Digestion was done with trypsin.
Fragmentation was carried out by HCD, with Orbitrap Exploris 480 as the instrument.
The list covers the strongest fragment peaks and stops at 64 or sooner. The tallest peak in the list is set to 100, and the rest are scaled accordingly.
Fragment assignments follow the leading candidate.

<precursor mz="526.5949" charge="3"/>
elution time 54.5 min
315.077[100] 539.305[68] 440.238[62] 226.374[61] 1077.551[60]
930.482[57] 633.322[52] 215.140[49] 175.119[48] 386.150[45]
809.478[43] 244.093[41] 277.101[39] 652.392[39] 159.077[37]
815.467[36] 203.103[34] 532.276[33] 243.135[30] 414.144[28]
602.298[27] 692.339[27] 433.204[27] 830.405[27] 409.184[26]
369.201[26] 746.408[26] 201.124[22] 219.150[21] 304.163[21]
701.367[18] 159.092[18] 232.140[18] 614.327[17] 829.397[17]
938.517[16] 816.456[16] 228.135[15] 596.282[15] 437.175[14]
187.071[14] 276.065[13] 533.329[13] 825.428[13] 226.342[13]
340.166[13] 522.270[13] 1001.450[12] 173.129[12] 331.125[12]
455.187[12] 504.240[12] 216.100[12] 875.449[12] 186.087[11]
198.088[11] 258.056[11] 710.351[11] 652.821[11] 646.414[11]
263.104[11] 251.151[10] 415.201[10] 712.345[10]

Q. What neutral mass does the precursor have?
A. Evaluating 3 × (m/z − 1.00728) gives 1576.763 Da.

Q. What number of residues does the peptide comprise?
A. Its length is 15 residues.

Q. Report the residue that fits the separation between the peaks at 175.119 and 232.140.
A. Delta = 57.021; match: glycine (G) (residue mass 57.021).

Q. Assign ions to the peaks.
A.
- 175.119: y1
- 232.140: y2
- 369.201: y3
- 440.238: y4
- 539.305: y5
- 652.392: y6
- 930.482: y8
- 1077.551: y9
- 710.351: y13++
- 159.077: b2
- 216.100: b3
- 198.088: b3-H2O
- 244.093: int(GGE)
- 331.125: int(SGGE)

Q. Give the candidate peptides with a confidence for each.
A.
- ASGGEVFDYLVAHGR | very strong